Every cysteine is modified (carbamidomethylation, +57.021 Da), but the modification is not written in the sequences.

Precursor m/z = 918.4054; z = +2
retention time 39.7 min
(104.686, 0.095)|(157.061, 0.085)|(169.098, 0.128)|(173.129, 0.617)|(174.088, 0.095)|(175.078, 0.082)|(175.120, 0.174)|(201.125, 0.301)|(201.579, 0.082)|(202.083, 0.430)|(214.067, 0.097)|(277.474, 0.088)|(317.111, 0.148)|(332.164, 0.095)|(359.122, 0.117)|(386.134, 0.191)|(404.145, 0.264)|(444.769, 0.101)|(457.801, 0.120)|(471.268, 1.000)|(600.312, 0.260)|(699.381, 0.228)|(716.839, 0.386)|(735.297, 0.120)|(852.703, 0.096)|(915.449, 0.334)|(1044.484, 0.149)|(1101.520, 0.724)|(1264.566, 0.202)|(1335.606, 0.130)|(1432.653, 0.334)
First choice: NSDSPAYGESEVEPAQR
Certainty: high
Mods: none | Molecular formula: C75H114N22O32 | Theoretical neutral mass: 1834.7969 Da | Precursor mass error: -0.4 ppm | Intensity explained: 73% | Bond coverage: 12 of 16 | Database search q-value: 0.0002 | Species: Marchantia polymorpha | Precursor neutral mass: 1834.796 Da | Residues whose order the peaks leave open: N1-S2, S10-E11, P14-Q16
Annotated peaks:
  169.10 int. PA
  174.09 a2
  175.12 y1
  202.08 b2
  317.11 b3
  386.13 b4-H2O
  404.15 b4
  471.27 y4
  600.31 y5
  699.38 y6
  716.84 y13++
  735.30 b7
  915.45 y8
  1044.48 y9
  1101.52 y10
  1264.57 y11
  1335.61 y12
  1432.65 y13

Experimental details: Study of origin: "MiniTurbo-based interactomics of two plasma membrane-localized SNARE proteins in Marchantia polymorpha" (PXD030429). This sample is of Marchantia polymorpha origin. enzyme=trypsin. Data were collected with HCD fragmentation on Q Exactive.